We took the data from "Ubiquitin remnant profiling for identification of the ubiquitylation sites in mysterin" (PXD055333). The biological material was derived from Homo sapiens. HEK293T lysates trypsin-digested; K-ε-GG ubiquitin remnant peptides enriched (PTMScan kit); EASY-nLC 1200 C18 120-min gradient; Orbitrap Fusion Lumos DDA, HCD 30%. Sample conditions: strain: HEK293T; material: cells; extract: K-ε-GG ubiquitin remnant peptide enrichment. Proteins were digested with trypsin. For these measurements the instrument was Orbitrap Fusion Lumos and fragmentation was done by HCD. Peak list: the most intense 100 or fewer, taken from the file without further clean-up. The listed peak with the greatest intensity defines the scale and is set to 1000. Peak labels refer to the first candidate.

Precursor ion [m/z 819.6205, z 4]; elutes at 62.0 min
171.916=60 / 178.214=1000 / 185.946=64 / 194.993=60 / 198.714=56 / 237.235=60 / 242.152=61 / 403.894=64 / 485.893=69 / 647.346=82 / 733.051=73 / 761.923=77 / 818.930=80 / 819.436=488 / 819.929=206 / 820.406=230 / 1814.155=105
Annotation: 647.346 [y5], 242.152 [b2 +QL]
ID: QLTPPEGSSK(gg)SEQDQAENEGEDSAVLMER
Match confidence: 60%
Competing matches: other, 40%
Neutral mass: 3274.453 Da